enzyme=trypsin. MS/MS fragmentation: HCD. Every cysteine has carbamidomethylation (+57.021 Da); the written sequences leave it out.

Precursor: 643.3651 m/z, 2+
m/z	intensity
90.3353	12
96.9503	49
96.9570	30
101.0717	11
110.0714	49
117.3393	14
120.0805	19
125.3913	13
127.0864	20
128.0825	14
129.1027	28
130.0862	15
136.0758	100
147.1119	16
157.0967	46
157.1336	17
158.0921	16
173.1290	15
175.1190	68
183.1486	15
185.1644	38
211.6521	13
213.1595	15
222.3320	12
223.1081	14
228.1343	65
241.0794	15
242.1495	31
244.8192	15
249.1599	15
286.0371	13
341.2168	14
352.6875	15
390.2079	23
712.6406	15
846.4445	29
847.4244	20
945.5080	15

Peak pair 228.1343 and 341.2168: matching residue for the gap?
Spacing 113.0825 -> leucine or isoleucine (L/I), residue mass 113.0841.

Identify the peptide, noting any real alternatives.
VGALVQQTVSQR (0.99)

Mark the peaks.
immonium Q: 101.0717
a2: 129.1027
b2: 157.0967
y1-17: 158.0921
y1: 175.1190
b3: 228.1343
int(GAL): 242.1495
b4: 341.2168
y3: 390.2079
y7: 846.4445
y8: 945.5080

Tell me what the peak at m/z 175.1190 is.
m/z 175.1190 is due to y1, that is, the last residue (R), charge 1+.